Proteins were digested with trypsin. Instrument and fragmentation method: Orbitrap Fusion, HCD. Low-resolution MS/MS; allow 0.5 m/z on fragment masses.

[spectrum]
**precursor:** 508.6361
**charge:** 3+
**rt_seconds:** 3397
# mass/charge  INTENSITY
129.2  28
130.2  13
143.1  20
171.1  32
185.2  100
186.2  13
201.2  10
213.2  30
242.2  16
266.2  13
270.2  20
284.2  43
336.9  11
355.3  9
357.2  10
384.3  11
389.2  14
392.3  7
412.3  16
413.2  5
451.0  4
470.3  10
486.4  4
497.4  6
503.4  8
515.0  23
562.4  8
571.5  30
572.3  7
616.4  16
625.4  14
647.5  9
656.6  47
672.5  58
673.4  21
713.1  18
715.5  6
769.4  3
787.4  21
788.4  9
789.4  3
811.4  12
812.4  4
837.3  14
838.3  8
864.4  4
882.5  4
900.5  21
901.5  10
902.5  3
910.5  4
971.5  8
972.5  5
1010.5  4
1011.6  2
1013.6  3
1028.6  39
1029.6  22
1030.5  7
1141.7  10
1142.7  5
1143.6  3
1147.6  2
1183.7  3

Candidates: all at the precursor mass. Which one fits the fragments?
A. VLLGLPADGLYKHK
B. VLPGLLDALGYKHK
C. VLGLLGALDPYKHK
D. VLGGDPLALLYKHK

VLGLLGALDPYKHK, listed as C.

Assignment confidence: 99%
Peak labels: 129.2 is y1-H2O+, 185.2 is a2+, 213.2 is b2+, 242.2 is a3+, 266.2 is y2-H2O+, 270.2 is b3+, 284.2 is y2+, 336.9 is y5++, 355.3 is a4+, 412.3 is y3+, 413.2 is y3+ isotope, 451.0 is y7++, 486.4 is y8++, 515.0 is y9++, 562.4 is y10-H2O++, 571.5 is y10++, 647.5 is y12-H2O++, 656.6 is y12++, 672.5 is y5+, 673.4 is y5+ isotope, 713.1 is y13++, 769.4 is y6-H2O+, 787.4 is y6+, 788.4 is y6+ isotope, 882.5 is y7-H2O+, 900.5 is y7+, 901.5 is y7+ isotope, 971.5 is y8+, 972.5 is y8+ isotope, 1010.5 is y9-H2O+, 1011.6 is y9-H2O+ isotope, 1028.6 is y9+, 1029.6 is y9+ isotope, 1141.7 is y10+, 1142.7 is y10+ isotope